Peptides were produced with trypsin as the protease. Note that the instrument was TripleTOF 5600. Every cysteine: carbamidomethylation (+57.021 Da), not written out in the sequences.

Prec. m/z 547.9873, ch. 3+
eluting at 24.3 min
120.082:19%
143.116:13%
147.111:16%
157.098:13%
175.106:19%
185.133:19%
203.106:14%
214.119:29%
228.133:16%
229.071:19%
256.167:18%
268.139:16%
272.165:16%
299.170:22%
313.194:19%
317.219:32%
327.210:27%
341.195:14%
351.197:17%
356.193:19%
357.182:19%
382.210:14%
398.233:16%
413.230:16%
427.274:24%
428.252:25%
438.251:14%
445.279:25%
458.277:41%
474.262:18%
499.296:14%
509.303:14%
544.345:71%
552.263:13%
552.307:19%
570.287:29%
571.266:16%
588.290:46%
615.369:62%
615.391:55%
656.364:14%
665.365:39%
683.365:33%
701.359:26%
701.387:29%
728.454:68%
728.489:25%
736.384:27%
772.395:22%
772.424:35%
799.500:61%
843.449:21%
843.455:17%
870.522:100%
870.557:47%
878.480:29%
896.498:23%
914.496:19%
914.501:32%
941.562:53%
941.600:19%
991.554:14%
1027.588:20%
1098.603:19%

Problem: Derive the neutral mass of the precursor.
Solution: The neutral mass is 1640.940 Da, from (m/z − 1.00728) × 3.

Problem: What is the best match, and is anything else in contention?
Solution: TTTAVNIAAALAVQGLK
Assignment confidence: 0.99

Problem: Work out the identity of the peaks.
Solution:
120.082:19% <?>
143.116:13% <?>
147.111:16% <y1>
157.098:13% <?>
175.106:19% <a2>
185.133:19% <?>
203.106:14% <b2>
214.119:29% <int VN>
228.133:16% <int NI>
229.071:19% <?>
256.167:18% <int IAA>
268.139:16% <?>
272.165:16% <int TAV>
299.170:22% <int NIA>
313.194:19% <?>
317.219:32% <y3>
327.210:27% <?>
341.195:14% <?>
351.197:17% <?>
356.193:19% <int AVQG>
357.182:19% <b4-18>
382.210:14% <?>
398.233:16% <?>
413.230:16% <?>
427.274:24% <y9-17(2+)>
428.252:25% <y4-17>
438.251:14% <?>
445.279:25% <y4>
458.277:41% <?>
474.262:18% <b5>
499.296:14% <?>
509.303:14% <?>
544.345:71% <y5>
552.263:13% <?>
552.307:19% <?>
570.287:29% <b6-18>
571.266:16% <b6-17>
588.290:46% <b6>
615.369:62% <?>
615.391:55% <y6>
656.364:14% <?>
665.365:39% <?>
683.365:33% <b7-18>
701.359:26% <?>
701.387:29% <b7>
728.454:68% <y7>
728.489:25% <?>
736.384:27% <?>
772.395:22% <?>
772.424:35% <b8>
799.500:61% <y8>
843.449:21% <?>
843.455:17% <b9>
870.522:100% <?>
870.557:47% <y9>
878.480:29% <?>
896.498:23% <b10-18>
914.496:19% <b10>
914.501:32% <?>
941.562:53% <y10>
941.600:19% <?>
991.554:14% <?>
1027.588:20% <b11>
1098.603:19% <b12>

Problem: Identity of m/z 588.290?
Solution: The signal at m/z 588.290 corresponds to b6, namely the first 6 residues (TTTAVN), charge 1+.

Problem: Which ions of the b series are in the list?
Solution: b2, b5, b6, b7, b8, b9, b10, b11 and b12.

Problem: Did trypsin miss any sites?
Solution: Zero missed sites.

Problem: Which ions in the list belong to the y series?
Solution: y1, y3, y4, y5, y6, y7, y8, y9 and y10.